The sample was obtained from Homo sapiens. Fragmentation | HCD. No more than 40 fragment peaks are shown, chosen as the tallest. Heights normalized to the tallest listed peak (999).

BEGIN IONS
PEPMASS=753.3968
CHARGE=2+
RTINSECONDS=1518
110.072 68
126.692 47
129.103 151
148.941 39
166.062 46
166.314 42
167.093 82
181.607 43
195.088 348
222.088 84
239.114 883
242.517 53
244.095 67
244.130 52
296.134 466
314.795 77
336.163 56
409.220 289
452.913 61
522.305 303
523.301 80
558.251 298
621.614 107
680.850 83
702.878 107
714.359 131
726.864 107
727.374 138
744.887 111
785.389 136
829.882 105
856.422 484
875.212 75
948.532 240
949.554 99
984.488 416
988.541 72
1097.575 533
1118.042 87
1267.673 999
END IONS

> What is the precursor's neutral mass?
Neutral mass = 2 × (m/z − 1.00728) = 1504.779 Da.

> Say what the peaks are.
mz,ion
110.072,immonium H
167.093,internal-HG-CO
195.088,internal-HG
239.114,b2
244.095,y2-H2O
296.134,b3
409.220,b4
522.305,b5
523.301,b10++
558.251,y5
702.878,y13++
714.359,y6
744.887,precursor-NH3++
785.389,y7
856.422,y8
948.532,b9
984.488,y9
1097.575,y10
1267.673,y12

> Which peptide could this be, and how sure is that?
THGLLQAARPQAQD [firm]